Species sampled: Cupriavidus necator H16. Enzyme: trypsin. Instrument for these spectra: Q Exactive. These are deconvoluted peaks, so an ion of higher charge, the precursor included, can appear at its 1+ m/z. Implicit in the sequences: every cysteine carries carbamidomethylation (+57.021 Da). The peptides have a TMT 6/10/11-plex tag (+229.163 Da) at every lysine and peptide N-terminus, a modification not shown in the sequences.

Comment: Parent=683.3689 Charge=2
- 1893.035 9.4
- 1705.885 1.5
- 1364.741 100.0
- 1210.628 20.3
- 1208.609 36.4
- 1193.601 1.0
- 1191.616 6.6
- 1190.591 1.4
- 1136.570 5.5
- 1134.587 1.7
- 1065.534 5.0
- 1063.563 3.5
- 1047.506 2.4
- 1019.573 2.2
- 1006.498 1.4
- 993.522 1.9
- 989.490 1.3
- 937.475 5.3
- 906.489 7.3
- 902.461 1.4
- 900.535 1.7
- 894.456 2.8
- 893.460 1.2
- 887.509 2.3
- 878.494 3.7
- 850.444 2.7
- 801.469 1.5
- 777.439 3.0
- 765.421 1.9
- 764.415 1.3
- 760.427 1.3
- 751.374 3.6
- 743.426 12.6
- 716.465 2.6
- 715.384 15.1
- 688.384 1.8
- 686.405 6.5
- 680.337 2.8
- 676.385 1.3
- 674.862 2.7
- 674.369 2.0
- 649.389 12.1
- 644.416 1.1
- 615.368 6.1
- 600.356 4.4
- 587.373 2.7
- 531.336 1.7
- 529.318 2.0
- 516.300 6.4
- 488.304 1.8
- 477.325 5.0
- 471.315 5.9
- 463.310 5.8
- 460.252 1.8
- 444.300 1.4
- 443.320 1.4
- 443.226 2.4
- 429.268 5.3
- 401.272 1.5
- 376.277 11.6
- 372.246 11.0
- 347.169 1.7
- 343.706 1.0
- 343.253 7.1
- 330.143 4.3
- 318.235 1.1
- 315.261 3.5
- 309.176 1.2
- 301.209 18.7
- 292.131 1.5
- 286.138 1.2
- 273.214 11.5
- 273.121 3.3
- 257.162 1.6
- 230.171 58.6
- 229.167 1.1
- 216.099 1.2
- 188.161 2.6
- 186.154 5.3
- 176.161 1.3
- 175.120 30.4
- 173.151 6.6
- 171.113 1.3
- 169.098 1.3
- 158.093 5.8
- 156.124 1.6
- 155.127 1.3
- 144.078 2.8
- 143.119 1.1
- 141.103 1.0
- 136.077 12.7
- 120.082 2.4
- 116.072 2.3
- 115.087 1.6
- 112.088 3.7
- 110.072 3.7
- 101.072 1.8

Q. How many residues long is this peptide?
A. 11 residues long.

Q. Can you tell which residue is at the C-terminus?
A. Arginine, written R.

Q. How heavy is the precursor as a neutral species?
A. The value is 1364.723 Da, the product of (m/z − 1.00728) and 2.

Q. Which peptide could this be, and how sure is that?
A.
1. AQSVAGYLGDR (99%)

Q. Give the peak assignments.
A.
101.07,Q immonium
112.09,R-NH3 immonium
136.08,Y immonium
158.09,y1-NH3+
175.12,y1+
230.17,whole tag
273.12,y2-NH3+
273.21,a1+
286.14,internal LGD
292.13,internal AGY
301.21,b1+
330.14,y3-NH3+
347.17,y3+
401.27,a2+
429.27,b2+
443.23,y4-NH3+
460.25,y4+
488.30,a3+
516.30,b3+
587.37,a4+
615.37,b4+
674.37,precursor-H2O++
674.86,precursor-NH3++
680.34,y6+
686.41,b5+
743.43,b6+
751.37,y7+
850.44,y8+
878.49,a7+
906.49,b7+
937.48,y9+
1019.57,b8+
1065.53,y10+
1191.62,b10+

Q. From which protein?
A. OmpA family protein (H16_A2944, Q0K7K1), residues 160 to 170.

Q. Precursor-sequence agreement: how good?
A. Using the theoretical m/z of 683.3698, one obtains an error of -1.4 ppm.

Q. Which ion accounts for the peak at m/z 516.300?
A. m/z 516.300 is b3+: the first 3 residues (AQS), charge 1+.